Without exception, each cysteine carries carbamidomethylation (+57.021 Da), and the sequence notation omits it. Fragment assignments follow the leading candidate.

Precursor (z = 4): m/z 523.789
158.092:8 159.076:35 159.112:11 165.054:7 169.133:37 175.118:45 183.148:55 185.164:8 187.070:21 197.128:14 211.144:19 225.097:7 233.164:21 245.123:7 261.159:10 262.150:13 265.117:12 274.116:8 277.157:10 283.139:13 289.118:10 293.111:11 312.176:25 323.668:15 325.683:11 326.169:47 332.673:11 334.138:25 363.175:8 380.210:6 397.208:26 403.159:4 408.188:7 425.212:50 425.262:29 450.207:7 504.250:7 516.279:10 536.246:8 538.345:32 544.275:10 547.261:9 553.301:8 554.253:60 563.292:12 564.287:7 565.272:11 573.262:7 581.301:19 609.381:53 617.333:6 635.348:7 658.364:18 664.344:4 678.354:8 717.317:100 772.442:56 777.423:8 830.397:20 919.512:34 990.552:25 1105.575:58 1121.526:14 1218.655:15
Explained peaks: 175.118 is y1 +R, 312.176 is y2 +H, 425.262 is y3 +I, 538.345 is y4 +L, 609.381 is y5 +A, 772.442 is y6 +Y, 919.512 is y7 +F, 990.552 is y8 +A, 1105.575 is y9 +D, 1218.655 is y10 +L, 658.364 is y11 2+ +P, 581.301 is b5, 678.354 is b6 +P, 777.423 is b7 +V, 158.092 is y1-NH3, 261.159 is y4-NH3 2+, 363.175 is b3-H2O, 450.207 is b4-H2O, 563.292 is b5-H2O, 380.210 is b7-H2O 2+, 326.169 is PLD internal, 334.138 is DAF internal, 397.208 is PLDA internal, 544.275 is PLDAF internal
Candidates:
* DKHSIPVPLDAFYALIHR	99%
Modifications: none; Molecular formula: C98H150N26O25; Explained intensity: 46%; Cleavages seen: 13 of 17; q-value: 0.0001; Order taken from the database: D1-I5

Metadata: The sample was digested using trypsin.